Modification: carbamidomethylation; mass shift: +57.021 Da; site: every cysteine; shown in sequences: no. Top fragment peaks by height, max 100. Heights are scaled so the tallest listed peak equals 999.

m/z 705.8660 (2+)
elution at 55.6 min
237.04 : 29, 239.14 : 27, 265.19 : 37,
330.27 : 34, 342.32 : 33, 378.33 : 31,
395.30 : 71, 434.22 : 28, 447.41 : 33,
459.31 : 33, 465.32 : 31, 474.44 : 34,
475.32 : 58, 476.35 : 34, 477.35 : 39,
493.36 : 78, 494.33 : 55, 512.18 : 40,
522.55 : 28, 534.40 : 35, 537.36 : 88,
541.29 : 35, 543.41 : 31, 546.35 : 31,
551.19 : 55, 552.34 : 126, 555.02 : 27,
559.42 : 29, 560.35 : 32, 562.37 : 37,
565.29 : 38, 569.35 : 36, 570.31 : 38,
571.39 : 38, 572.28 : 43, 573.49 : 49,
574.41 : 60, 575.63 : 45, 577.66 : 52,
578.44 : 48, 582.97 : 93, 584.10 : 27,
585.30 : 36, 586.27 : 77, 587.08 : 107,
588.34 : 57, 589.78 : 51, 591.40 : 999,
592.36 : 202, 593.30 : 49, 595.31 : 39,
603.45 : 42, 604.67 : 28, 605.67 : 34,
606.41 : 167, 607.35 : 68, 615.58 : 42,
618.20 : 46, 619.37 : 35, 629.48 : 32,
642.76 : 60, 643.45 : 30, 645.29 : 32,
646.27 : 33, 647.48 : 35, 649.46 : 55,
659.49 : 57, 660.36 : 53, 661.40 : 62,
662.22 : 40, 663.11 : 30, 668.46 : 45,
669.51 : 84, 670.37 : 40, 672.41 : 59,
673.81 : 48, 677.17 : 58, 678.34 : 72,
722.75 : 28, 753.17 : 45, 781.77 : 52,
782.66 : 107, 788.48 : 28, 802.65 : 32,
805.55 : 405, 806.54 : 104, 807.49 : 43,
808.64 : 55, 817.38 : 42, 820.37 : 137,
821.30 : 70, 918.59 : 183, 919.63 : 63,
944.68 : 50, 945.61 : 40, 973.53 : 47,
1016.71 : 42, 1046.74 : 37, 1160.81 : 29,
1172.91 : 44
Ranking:
1. LDTYLVDPVRGY: very high, 99%
Chemical formula: C65H99N15O20
Calculated mass: 1409.7191 Da
Precursor error: -1.2 ppm
Matched intensity: 48%
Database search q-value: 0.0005
Order taken from the database: L1-T3, V6-D7, G11-Y12
Matched peaks: y2 239.14; b3 330.27; y3 395.30; a4 465.32; b4-18 475.32; y4-17 477.35; b4 493.36; y4 494.33; y5-17 574.41; y10-18^2 582.97; b10^2 587.08; b5-18 588.34; y5 591.40; y5 isotope 592.36; b5 606.41; b5 isotope 607.35; y7-17 788.48; y7 805.55; y7 isotope 806.54; b7 820.37; b7 isotope 821.30; y8 918.59; y8 isotope 919.63

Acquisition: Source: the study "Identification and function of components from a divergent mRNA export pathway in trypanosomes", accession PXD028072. Origin (species): Trypanosoma cruzi Dm28c. Sample conditions: strain: Dm28c; genotype: wild type. Protein digestion was performed with trypsin. Tandem mass spectra were obtained on LTQ Orbitrap XL ETD. Fragments were measured at unit resolution, so match them within 0.5 m/z.